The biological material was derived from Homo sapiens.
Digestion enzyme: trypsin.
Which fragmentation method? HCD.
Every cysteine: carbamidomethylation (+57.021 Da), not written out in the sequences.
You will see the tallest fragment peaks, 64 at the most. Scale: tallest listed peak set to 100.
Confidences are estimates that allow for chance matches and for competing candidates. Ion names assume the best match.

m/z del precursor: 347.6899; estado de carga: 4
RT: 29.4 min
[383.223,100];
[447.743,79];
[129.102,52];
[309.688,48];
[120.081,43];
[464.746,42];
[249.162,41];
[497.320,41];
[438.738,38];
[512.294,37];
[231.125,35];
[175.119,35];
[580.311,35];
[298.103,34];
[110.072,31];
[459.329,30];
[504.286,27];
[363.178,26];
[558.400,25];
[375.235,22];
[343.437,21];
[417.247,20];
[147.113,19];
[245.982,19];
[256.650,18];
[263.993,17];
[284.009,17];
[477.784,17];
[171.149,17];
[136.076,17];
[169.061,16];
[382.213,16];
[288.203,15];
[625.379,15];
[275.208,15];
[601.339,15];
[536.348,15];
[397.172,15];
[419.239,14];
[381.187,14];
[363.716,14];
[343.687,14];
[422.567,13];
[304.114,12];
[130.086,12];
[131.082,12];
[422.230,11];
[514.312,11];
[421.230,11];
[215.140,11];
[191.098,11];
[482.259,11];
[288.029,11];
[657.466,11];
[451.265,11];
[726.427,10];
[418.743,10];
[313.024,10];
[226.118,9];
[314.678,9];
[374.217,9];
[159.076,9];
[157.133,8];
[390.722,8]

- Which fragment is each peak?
  y1 +R at 175.12, y5^2 at 309.69, y6^2 +F at 383.22, y7^2 +E at 447.74, y8^2 +L at 504.29, y9^3 +H at 382.21, b3 +DKH at 381.19, b3^2 at 191.10, y4-17 at 514.31, y5-17 at 601.34, y6-18^2 at 374.22, y7-18^2 at 438.74, b2-18 at 226.12, b3-18 at 363.18, p-17^4 at 343.44, imm. H at 110.07, imm. F at 120.08, p-17^4 M+1 at 343.69

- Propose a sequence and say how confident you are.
  DKHLEFSSLRR (0.99)

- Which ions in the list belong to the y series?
  y1, y5, y6, y7, y8 and y9.